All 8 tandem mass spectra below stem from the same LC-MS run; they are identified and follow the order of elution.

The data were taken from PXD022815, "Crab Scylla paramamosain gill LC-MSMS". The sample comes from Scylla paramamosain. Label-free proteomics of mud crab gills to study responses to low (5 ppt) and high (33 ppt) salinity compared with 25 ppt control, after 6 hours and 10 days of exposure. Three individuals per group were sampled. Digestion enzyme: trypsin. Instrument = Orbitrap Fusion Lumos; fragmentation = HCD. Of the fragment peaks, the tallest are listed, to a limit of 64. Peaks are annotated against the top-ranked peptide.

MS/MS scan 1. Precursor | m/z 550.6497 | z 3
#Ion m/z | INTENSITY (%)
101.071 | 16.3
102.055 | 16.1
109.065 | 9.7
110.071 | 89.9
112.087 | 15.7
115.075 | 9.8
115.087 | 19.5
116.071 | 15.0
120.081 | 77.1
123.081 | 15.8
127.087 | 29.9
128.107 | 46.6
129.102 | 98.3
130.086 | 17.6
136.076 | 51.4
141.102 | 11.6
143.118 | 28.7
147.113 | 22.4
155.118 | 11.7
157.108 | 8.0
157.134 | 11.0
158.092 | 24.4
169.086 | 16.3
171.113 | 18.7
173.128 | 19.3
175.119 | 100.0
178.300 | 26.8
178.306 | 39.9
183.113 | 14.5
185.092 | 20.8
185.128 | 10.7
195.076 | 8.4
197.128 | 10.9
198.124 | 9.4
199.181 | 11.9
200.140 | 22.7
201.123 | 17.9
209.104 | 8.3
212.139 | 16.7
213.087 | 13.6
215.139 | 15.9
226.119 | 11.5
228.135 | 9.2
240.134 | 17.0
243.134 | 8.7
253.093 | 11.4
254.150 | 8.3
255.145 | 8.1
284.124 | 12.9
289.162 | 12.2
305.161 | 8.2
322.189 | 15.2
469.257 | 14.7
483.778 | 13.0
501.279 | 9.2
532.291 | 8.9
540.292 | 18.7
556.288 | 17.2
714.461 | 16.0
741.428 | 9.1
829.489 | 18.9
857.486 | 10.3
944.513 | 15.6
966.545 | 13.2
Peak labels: 102.055 [imm. E] | 110.071 [imm. H] | 112.087 [imm. R-NH3] | 143.118 [a2] | 157.108 [y1-H2O] | 158.092 [y1-NH3] | 171.113 [b2] | 175.119 [y1] | 483.778 [y8^2] | 714.461 [y6] | 829.489 [y7] | 966.545 [y8]
Assignment: VALSLEAHDNKLLAR
Est. probability: 90%
Modified residues: none | Mass error: +0.7 ppm | Intensity explained: 27%

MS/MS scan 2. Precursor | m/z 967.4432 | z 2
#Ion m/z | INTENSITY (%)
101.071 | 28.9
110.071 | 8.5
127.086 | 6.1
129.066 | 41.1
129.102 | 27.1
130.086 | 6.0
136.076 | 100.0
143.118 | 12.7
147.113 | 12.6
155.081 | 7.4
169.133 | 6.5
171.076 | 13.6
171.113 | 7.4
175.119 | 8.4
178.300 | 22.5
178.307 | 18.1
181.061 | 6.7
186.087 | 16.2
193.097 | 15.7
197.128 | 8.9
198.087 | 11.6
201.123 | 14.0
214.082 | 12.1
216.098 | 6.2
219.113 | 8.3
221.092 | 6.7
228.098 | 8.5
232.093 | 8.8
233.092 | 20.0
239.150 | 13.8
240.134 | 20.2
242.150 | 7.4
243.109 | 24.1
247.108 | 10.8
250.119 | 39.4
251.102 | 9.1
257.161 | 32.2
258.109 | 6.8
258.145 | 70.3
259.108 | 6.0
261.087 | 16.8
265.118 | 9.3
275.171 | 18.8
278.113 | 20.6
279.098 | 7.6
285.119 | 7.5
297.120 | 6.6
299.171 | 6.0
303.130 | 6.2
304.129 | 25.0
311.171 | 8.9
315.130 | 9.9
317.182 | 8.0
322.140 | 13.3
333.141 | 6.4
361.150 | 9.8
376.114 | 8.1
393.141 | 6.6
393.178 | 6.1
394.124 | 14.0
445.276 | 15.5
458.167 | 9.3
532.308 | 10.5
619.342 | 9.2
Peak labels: 101.071 [a2] | 129.066 [b2] | 129.102 [y1-H2O] | 130.086 [y1-NH3] | 136.076 [imm. Y] | 147.113 [y1] | 198.087 [SAG-H2O internal] | 214.082 [SSG-H2O internal] | 216.098 [SAG internal] | 232.093 [SSG internal] | 243.109 [b3] | 257.161 [y2-H2O] | 258.145 [y2-NH3] | 275.171 [y2] | 299.171 [GIQ internal] | 303.130 [SSAG internal] | 304.129 [GYT-H2O internal] | 322.140 [GYT internal] | 333.141 [TSSG internal] | 393.141 [NYD internal] | 393.178 [AGYT internal] | 394.124 [YDD internal] | 445.276 [y4] | 532.308 [y5] | 619.342 [y6]
Assignment: GANYDDLSSAGYTSSGIQK
Est. probability: 90%
Modified residues: none | Mass error: +0.9 ppm | Intensity explained: 53%

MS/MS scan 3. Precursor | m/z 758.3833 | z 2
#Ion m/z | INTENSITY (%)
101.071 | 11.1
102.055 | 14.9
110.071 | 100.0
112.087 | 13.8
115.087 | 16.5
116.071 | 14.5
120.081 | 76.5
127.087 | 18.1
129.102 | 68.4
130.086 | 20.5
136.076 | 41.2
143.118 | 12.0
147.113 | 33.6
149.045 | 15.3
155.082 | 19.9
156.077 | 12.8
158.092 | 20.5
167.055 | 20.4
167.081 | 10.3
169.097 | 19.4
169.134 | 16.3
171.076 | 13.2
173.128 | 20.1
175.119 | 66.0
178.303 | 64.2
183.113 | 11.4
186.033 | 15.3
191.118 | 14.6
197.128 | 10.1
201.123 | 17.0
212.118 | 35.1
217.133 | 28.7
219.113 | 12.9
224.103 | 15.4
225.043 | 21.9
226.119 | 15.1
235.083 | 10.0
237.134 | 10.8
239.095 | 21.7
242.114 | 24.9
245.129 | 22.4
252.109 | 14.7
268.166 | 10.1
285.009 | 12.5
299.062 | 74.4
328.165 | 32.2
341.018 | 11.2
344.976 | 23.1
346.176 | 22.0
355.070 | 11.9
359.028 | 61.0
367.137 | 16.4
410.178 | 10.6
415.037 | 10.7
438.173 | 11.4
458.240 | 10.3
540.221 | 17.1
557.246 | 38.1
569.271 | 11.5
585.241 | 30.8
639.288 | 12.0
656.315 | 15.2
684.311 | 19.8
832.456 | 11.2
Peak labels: 110.071 [imm. H] | 120.081 [imm. F] | 129.102 [y1-H2O] | 130.086 [y1-NH3] | 147.113 [y1] | 191.118 [a2] | 219.113 [b2] | 224.103 [PGS-H2O internal] | 242.114 [PGS internal] | 328.165 [PFT-H2O internal] | 346.176 [PFT internal] | 367.137 [DNH internal] | 438.173 [ADNH internal] | 557.246 [a5] | 585.241 [b5] | 656.315 [a6] | 684.311 [b6] | 832.456 [y8]
Assignment: FADNHVPGSPFTVK
Est. probability: 90%
Modified residues: none | Mass error: +0.2 ppm | Intensity explained: 37%

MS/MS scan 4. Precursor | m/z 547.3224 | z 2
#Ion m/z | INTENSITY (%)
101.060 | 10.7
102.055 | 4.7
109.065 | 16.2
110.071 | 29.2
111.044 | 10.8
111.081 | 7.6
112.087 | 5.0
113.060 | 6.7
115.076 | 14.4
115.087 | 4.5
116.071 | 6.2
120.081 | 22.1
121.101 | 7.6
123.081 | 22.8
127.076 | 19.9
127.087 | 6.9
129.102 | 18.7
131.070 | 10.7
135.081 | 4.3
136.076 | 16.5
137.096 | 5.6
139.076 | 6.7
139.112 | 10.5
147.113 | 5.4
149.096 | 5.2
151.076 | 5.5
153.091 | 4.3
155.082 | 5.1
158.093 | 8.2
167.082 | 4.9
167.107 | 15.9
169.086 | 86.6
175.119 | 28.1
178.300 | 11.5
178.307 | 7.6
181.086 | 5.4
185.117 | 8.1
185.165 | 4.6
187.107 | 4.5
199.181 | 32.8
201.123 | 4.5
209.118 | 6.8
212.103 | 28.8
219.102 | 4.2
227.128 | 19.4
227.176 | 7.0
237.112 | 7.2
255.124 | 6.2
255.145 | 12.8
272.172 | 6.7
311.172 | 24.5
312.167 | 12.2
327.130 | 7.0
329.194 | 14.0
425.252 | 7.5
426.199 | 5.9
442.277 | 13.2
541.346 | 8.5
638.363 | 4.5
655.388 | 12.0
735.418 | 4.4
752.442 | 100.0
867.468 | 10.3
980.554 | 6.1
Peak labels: 112.087 [imm. R-NH3] | 158.093 [y1-NH3] | 175.119 [y1] | 199.181 [a2] | 227.176 [b2] | 255.145 [y2-NH3] | 272.172 [y2] | 311.172 [PNV internal] | 312.167 [y3-NH3] | 327.130 [DPN internal] | 329.194 [y3] | 425.252 [y4-NH3] | 426.199 [DPNV internal] | 442.277 [y4] | 541.346 [y5] | 638.363 [y6-NH3] | 655.388 [y6] | 735.418 [y7-NH3] | 752.442 [y7] | 867.468 [y8] | 980.554 [y9]
Assignment: ILDPNVIGPR
Est. probability: 99%
Modified residues: none | Mass error: +1.0 ppm | Intensity explained: 39%

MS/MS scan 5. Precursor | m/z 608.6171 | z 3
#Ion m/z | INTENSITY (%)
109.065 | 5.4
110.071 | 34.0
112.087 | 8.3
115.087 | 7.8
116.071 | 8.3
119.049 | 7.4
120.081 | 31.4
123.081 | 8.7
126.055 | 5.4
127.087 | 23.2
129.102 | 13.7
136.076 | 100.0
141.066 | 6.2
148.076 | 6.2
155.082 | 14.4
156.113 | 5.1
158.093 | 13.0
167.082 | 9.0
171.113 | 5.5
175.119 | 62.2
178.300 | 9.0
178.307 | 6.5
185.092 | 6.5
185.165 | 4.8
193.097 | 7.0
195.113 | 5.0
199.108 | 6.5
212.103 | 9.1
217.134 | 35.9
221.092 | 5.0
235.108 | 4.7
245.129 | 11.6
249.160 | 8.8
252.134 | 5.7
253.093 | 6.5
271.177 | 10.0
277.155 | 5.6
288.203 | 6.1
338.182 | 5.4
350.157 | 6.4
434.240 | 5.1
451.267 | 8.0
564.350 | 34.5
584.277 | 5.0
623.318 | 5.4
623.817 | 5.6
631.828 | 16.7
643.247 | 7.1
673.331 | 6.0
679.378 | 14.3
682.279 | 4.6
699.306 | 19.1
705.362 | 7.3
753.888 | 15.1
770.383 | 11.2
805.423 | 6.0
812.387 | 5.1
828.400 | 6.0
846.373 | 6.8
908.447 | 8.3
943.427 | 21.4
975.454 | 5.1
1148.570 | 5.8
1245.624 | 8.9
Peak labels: 110.071 [imm. H] | 112.087 [imm. R-NH3] | 120.081 [imm. F] | 136.076 [imm. Y] | 158.093 [y1-NH3] | 175.119 [y1] | 235.108 [a2] | 643.247 [b5] | 673.331 [y5] | 770.383 [y6]
Assignment: DFQHDTVPNPSYFTR
Est. probability: 90%
Modified residues: none | Mass error: +1.1 ppm | Intensity explained: 36%
Likely interfering peptide: YGPPFPTRNDDIYLR, 3+, precursor 608.64. Ions: 221.092 [b2] | 288.203 [y2] | 451.267 [y3] | 564.350 [y4] | 679.378 [y5] | 908.447 [y7]

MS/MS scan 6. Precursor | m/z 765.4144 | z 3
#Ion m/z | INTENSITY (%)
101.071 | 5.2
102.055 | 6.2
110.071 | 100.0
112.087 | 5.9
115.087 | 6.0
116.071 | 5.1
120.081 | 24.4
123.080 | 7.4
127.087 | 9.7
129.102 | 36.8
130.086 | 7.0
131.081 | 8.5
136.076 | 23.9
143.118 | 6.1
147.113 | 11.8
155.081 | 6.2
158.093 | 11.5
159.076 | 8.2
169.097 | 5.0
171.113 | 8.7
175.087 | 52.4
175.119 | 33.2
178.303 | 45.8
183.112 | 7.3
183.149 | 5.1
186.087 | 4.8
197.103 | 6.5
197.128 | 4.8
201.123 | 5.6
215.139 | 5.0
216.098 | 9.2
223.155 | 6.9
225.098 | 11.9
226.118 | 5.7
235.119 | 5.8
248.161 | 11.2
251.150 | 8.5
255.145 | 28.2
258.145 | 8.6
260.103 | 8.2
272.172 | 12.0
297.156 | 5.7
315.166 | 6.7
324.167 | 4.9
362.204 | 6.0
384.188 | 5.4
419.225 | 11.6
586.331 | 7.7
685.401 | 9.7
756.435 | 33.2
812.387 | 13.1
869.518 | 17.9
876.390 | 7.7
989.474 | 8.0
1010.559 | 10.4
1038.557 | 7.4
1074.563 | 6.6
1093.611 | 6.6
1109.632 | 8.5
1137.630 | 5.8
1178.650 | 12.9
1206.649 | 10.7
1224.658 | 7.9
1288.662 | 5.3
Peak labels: 102.055 [imm. E] | 110.071 [imm. H] | 112.087 [imm. R-NH3] | 131.081 [a2] | 158.093 [y1-NH3] | 159.076 [b2] | 175.119 [y1] | 255.145 [y2-NH3] | 258.145 [b3] | 272.172 [y2] | 297.156 [VTN-H2O internal] | 315.166 [VTN internal] | 324.167 [VSH internal] | 586.331 [y5] | 685.401 [y6] | 756.435 [y7] | 812.387 [b8-CH4SO] | 869.518 [y8] | 876.390 [b8] | 989.474 [b9] | 1038.557 [b10-CH4SO] | 1093.611 [y10] | 1137.630 [b11-CH4SO] | 1224.658 [b12-CH4SO] | 1288.662 [b12]
Assignment: SAVAM(ox)ERDIIVSHLAVTNVPR
Est. probability: 99%
Modified residues: oxidation on M5 | Mass error: +0.1 ppm | Intensity explained: 46%

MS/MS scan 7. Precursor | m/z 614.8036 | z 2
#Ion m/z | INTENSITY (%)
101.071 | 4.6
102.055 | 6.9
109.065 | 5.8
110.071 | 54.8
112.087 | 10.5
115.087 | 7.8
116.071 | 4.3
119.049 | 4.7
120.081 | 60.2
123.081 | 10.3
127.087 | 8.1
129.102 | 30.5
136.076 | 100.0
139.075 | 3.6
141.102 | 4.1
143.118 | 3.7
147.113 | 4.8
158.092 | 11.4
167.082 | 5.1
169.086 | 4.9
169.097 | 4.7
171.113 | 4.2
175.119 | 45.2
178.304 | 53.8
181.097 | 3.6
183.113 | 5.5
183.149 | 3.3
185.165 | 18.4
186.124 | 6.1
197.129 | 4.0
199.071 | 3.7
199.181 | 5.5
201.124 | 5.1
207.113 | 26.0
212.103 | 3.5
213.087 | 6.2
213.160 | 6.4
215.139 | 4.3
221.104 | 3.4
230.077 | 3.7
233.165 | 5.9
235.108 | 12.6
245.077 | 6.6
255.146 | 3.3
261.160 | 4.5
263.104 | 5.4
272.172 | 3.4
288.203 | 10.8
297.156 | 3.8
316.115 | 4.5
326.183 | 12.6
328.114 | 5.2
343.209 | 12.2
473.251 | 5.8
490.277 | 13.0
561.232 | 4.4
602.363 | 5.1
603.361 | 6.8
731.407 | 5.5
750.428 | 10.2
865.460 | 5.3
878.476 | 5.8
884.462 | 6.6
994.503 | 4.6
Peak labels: 102.055 [imm. E] | 112.087 [imm. R-NH3] | 120.081 [imm. F] | 136.076 [imm. Y] | 141.102 [PA-CO internal] | 158.092 [y1-NH3] | 169.097 [PA internal] | 175.119 [y1] | 207.113 [a2] | 233.165 [FI-CO internal] | 235.108 [b2] | 245.077 [ED internal] | 261.160 [FI internal] | 263.104 [DF internal] | 316.115 [AED internal] | 326.183 [y3-NH3] | 343.209 [y3] | 473.251 [y4-NH3] | 490.277 [y4] | 603.361 [y5] | 750.428 [y6] | 865.460 [y7] | 994.503 [y8]
Assignment: YAEDFIFPAR
Est. probability: 99%
Modified residues: none | Mass error: +0.2 ppm | Intensity explained: 52%

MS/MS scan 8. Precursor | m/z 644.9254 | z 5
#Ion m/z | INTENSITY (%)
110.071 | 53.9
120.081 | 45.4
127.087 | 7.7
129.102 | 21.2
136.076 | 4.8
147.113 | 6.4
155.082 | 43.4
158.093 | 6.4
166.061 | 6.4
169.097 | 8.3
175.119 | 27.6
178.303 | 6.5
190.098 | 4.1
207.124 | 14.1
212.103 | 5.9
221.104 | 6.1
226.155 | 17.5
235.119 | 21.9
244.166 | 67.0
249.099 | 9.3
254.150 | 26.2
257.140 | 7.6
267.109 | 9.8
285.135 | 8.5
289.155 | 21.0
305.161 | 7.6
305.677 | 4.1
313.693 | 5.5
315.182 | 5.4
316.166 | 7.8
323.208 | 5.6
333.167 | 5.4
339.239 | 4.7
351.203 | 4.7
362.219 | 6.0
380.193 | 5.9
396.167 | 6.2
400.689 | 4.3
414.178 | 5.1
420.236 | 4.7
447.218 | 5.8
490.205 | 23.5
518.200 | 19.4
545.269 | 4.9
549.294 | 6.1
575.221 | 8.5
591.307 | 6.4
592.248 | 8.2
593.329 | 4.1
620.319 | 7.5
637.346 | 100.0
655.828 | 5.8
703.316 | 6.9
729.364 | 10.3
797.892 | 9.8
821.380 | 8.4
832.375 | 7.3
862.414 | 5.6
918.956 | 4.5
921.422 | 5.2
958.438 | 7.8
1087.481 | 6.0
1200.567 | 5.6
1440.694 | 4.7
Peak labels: 110.071 [imm. H] | 120.081 [imm. F] | 127.087 [PG-CO internal] | 155.082 [PG internal] | 158.093 [y1-NH3] | 169.097 [PA internal] | 175.119 [y1] | 207.124 [PH-CO internal] | 235.119 [PH internal] | 249.099 [EH-H2O internal] | 254.150 [PGV internal] | 257.140 [HF-CO internal] | 267.109 [EH internal] | 285.135 [HF internal] | 305.161 [y2-NH3] | 316.166 [PAF internal] | 351.203 [PPGV internal] | 380.193 [LEH internal] | 396.167 [EHF-H2O internal] | 414.178 [EHF internal] | 420.236 [PHGK internal] | 490.205 [a5] | 518.200 [b5] | 575.221 [b6] | 591.307 [y10^2] | 593.329 [PPGVLE internal] | 620.319 [y5-NH3] | 637.346 [y5] | 655.828 [y11^2] | 703.316 [b7] | 729.364 [y12^2] | 797.892 [y13^2] | 832.375 [b8-H2O] | 862.414 [y14^2] | 918.956 [y15^2] | 921.422 [b9] | 1440.694 [y12-NH3]
Assignment: (pyro)-QGDPHGKFALPPGVLEHFETATRDPAFFR
Est. probability: 90%
Modified residues: cyclisation to pyroglutamate on the N-terminus | Mass error: +0.5 ppm | Intensity explained: 68%